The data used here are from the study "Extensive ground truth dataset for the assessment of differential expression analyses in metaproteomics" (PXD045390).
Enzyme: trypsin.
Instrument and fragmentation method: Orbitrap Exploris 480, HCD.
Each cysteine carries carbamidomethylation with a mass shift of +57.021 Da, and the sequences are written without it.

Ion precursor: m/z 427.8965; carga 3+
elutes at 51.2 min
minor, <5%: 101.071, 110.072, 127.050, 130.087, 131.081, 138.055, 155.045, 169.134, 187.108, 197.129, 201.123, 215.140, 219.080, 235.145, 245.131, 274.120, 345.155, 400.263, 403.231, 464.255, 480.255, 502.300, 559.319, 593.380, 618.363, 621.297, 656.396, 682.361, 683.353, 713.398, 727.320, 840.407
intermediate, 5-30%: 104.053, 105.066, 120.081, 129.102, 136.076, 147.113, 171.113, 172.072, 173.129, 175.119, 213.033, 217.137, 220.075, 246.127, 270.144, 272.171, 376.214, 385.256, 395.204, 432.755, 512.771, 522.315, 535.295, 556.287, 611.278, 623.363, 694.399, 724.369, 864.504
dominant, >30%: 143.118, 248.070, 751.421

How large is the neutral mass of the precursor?
First m/z − 1.00728, then × 3: 1280.668 Da.

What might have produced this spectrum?
AVSCLGATHIPR (99%)

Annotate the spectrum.
mz,ion
110.07,imm H
143.12,a2
171.11,b2
175.12,y1
187.11,internal VS
220.08,internal SC-CO
246.13,internal CL-CO
248.07,internal SC
272.17,y2
274.12,internal CL
376.21,y7^2
385.26,y3
432.76,y8^2
512.77,y9^2
522.32,y4
556.29,y10^2
623.36,y5
694.40,y6
751.42,y7
864.50,y8

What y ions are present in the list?
y1, y2, y3, y4, y5, y6, y7, y8, y9 and y10.

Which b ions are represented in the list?
b2.

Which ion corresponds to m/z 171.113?
The peak at m/z 171.113 is the ion b2, which here means the first 2 residues (AV), charge 1+.

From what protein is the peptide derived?
Oxidoreductase (RL0089, Q1MN75, Rhizobium johnstonii), residues 217 to 228 (other genes whose proteins hold it: 9).